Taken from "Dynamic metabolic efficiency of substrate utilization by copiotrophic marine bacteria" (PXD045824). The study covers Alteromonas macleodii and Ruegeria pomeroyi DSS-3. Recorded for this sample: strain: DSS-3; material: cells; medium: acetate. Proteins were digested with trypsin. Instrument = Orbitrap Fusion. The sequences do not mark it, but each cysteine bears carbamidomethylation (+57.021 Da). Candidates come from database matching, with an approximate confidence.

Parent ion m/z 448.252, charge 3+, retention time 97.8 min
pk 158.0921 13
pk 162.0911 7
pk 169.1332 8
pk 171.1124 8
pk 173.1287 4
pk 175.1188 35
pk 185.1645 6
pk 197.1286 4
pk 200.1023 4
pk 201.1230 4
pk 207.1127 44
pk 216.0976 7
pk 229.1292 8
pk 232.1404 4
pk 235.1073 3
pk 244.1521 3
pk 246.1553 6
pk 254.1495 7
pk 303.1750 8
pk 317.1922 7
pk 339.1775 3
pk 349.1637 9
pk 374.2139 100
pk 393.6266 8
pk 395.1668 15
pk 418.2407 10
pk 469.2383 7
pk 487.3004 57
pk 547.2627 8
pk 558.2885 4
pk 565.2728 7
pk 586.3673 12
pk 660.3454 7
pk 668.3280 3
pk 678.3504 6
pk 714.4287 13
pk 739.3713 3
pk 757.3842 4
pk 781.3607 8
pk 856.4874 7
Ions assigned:
374.2139  y4
487.3004  y5
175.1188  y1
158.0921  y1-NH3
714.4287  y8
586.3673  y6
171.1124  internal AV
229.1292  y2-NH3
254.1495  b3-H2O
317.1922  y3
216.0976  internal SQ
469.2383  b5-H2O
246.1553  y2
200.1023  internal QA
173.1287  internal SL-CO
201.1230  internal SL
757.3842  b9
558.2885  b6
244.1521  y5^2
739.3713  b9-H2O
668.3280  b8-H2O
Putative peptide: ASLSQAAGAVLGAAR
Probability correct: 99%
Other possibilities: n/a
Calculated monoisotopic mass: 1341.7365 Da
Backbone bonds with an ion: 8 of 14
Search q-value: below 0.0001
Stretches of unproven order: A1-A6, G8-A9